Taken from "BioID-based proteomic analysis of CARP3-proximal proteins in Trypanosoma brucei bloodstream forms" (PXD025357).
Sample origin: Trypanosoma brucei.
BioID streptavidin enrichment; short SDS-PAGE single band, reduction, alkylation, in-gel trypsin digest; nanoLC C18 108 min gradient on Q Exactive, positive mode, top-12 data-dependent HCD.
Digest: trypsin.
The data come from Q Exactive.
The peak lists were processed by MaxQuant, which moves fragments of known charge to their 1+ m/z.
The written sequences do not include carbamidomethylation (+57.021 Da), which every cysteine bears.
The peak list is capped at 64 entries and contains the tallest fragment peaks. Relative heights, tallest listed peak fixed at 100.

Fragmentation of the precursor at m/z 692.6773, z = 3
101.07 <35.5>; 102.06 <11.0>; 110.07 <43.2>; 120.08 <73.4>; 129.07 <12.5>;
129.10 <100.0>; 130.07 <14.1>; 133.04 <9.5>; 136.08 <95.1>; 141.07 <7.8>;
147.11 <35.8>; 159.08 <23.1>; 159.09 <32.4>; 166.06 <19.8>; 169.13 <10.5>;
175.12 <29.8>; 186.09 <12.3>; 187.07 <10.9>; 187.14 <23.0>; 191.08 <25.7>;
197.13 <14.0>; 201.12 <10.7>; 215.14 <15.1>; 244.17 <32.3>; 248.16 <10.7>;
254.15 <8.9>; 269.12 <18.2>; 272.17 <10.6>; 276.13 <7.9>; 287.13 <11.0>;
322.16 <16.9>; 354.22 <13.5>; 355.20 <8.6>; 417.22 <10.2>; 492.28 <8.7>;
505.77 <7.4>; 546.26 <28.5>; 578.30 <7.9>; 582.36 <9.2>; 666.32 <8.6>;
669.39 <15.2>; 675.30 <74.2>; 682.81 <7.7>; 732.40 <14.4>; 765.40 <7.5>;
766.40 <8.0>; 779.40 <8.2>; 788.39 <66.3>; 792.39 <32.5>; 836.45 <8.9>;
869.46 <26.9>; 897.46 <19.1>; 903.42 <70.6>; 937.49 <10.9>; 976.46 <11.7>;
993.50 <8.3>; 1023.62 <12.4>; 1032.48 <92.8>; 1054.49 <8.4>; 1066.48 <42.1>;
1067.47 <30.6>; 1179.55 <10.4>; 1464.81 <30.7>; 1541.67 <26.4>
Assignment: DKQHQLFLYDLEEQNR
ID confidence: 0.99
PTMs: none
Formula: C91H138N26O30
Monoisotopic mass: 2075.0072 Da
Error: +1.4 ppm
Bond coverage: 8 of 15
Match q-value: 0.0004
Species: Trypanosoma brucei
Precursor neutral mass: 2075.010 Da
Stretches of unproven order: D1-F7, Q14-N15
Peak labels:
175.12 → y1
417.22 → y3
546.26 → y4
675.30 → y5
788.39 → y6
903.42 → y7
1066.48 → y8
1179.55 → y9
897.46 → b7
505.77 → b8²⁺
578.30 → b9-H2O²⁺
869.46 → a7
101.07 → Imm-Q
102.06 → Imm-E
110.07 → Imm-H
120.08 → Imm-F
136.08 → Imm-Y